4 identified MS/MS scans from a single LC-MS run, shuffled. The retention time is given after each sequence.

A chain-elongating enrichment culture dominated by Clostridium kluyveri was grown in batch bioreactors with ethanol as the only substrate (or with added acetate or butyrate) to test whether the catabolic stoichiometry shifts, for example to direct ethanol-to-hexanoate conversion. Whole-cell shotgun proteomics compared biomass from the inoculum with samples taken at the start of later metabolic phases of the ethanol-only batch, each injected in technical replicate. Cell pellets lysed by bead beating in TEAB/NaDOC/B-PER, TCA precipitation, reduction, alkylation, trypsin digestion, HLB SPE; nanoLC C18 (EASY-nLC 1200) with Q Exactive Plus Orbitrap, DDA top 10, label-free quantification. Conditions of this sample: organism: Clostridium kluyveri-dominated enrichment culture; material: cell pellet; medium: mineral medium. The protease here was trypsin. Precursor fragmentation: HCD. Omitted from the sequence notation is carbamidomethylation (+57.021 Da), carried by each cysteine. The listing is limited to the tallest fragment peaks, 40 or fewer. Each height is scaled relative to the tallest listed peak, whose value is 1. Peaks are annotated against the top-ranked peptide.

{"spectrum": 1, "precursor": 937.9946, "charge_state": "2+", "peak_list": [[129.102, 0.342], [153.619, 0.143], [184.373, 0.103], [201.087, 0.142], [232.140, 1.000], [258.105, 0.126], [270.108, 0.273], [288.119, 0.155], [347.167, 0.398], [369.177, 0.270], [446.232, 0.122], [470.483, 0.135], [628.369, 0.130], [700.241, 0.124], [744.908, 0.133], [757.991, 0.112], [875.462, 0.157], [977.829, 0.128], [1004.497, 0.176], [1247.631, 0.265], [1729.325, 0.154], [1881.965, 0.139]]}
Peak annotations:
  232.140 y2 +GR
  347.167 y3 +N(deam)
  446.232 y4 +V
  875.462 y8
  1004.497 y9 +E
  1247.631 y11 +DK
  744.908 y13²⁺ +KI
  201.087 b2 +AE
  288.119 b3 +S
  628.369 b6 +VKI
  270.108 b3-H2O
  369.177 b4-H2O
Candidate: AESVKIDKENTTIVN(deam)GR
Match probability: 0.99
RT (min): 34.8

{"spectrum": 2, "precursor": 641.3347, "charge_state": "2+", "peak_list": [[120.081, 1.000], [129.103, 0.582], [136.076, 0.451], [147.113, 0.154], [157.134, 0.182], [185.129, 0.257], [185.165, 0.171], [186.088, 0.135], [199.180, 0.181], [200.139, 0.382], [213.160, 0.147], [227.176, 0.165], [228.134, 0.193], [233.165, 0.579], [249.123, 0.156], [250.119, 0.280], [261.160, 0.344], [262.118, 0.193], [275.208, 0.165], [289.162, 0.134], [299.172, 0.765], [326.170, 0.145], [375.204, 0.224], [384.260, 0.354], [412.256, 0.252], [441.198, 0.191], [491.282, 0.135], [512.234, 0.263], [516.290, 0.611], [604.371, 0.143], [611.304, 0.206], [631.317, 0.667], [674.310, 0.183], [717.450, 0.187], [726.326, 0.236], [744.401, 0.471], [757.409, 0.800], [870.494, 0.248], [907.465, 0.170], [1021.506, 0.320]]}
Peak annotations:
  289.162 y3 +GGR
  516.290 y5 +QV
  631.317 y6 +N(deam)
  744.401 y7 +L
  907.465 y8 +Y
  1021.506 y9 +N
  261.160 b2 +LF
  375.204 b3 +N
  233.165 a2
  200.139 internal QV-CO
  228.134 internal QV
  262.118 internal FN
  120.081 Imm-F
  136.076 Imm-Y
Candidate: LFNYLN(deam)QVGGR
Match probability: 0.99
RT (min): 76.7

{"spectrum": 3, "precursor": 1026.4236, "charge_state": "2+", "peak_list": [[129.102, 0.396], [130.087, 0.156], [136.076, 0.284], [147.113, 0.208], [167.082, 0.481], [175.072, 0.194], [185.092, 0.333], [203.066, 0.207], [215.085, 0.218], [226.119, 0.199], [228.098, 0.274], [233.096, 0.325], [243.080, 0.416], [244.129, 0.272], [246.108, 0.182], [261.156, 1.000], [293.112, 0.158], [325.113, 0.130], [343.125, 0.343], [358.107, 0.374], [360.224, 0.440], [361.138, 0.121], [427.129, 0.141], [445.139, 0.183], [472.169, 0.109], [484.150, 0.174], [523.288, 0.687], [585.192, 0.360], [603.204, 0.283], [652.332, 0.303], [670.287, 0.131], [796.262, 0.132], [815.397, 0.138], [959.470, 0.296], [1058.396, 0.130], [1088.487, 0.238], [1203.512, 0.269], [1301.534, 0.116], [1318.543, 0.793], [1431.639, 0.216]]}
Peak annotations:
  147.113 y1 +K
  261.156 y2 +N
  360.224 y3 +V
  523.288 y4 +Y
  652.332 y5 +E
  815.397 y6 +Y
  1088.487 y9 +EGS
  1203.512 y10 +D
  1318.543 y11 +N(deam)
  1431.639 y12 +L
  129.102 y1-H2O
  130.087 y1-NH3
  244.129 y2-NH3
  1301.534 y11-NH3
  243.080 b2-H2O
  358.107 b3-H2O
  445.139 b4-H2O
  603.204 b6-H2O
  233.096 a2
  175.072 internal DS-CO
  203.066 internal DS
  228.098 internal SGT-H2O
  246.108 internal SGT
  293.112 internal YE
  361.138 internal DSGT
  136.076 Imm-Y
Candidate: EMDSGTLN(deam)DEGSYEYVNK
Match probability: 0.99
RT (min): 68.0

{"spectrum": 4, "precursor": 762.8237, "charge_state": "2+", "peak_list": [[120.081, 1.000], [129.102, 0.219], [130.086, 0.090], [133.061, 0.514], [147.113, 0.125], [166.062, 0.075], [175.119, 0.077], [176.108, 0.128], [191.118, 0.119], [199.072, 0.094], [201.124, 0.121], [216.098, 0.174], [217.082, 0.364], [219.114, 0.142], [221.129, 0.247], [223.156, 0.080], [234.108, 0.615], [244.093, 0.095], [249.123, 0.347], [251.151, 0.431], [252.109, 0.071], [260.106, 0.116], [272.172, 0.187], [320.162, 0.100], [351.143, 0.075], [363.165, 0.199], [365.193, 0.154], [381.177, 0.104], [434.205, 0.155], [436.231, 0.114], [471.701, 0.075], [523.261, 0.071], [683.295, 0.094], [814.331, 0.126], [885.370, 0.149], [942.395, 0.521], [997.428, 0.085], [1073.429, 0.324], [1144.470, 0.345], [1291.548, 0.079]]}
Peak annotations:
  133.061 y1 +N
  234.108 y2 +T
  381.177 y3 +F
  251.151 b2 +LH
  365.193 b3 +N
  436.231 b4 +A
  523.261 b5 +S
  683.295 b6 +C
  814.331 b7 +M
  885.370 b8 +A
  942.395 b9 +G
  471.701 b9²⁺
  1073.429 b10 +M
  1144.470 b11 +A
  1291.548 b12 +F
  216.098 y2-H2O
  217.082 y2-NH3
  363.165 y3-H2O
  434.205 y4-H2O
  223.156 a2
  191.118 internal AF-CO
  219.114 internal AF
  221.129 internal FT-CO
  249.123 internal FT
  252.109 internal HN
  260.106 internal MAG
  320.162 internal AFT
  120.081 Imm-F
Candidate: LHNASCMAGMAFTN
Match probability: 0.99
RT (min): 62.3